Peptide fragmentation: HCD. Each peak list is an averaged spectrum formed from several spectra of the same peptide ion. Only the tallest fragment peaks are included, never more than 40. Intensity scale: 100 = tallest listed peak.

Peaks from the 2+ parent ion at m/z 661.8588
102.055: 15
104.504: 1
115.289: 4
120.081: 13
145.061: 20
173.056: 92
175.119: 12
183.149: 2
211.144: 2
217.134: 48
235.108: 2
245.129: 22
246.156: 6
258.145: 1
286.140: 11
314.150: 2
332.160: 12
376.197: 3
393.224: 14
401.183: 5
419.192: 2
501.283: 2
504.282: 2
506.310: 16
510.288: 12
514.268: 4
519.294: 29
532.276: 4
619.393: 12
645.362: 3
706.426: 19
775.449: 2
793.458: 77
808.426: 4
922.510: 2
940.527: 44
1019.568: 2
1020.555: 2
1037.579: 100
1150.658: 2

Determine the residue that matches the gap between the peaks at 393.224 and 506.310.
The difference is 113.086, which corresponds to leucine or isoleucine (L/I), residue mass 113.084.

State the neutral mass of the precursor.
1321.703 Da, from (m/z − 1.00728) × 2.

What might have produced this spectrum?
(carb)-ELPFSSLIFAR (99%)

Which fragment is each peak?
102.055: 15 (imm. E)
104.504: 1 (unknown)
115.289: 4 (unknown)
120.081: 13 (imm. F)
145.061: 20 (a1)
173.056: 92 (b1)
175.119: 12 (y1)
183.149: 2 (int. LP-CO)
211.144: 2 (int. LP)
217.134: 48 (int. PF-CO)
235.108: 2 (int. FS)
245.129: 22 (int. PF)
246.156: 6 (y2)
258.145: 1 (a2)
286.140: 11 (b2)
314.150: 2 (int. PFS-H2O)
332.160: 12 (int. PFS)
376.197: 3 (y3-NH3)
393.224: 14 (y3)
401.183: 5 (unknown)
419.192: 2 (int. PFSS)
501.283: 2 (unknown)
504.282: 2 (unknown)
506.310: 16 (y4)
510.288: 12 (y9-H2O^2)
514.268: 4 (unknown)
519.294: 29 (y9^2)
532.276: 4 (int. PFSSL)
619.393: 12 (y5)
645.362: 3 (int. PFSSLI)
706.426: 19 (y6)
775.449: 2 (y7-H2O)
793.458: 77 (y7)
808.426: 4 (unknown)
922.510: 2 (y8-H2O)
940.527: 44 (y8)
1019.568: 2 (y9-H2O)
1020.555: 2 (y9-NH3)
1037.579: 100 (y9)
1150.658: 2 (y10)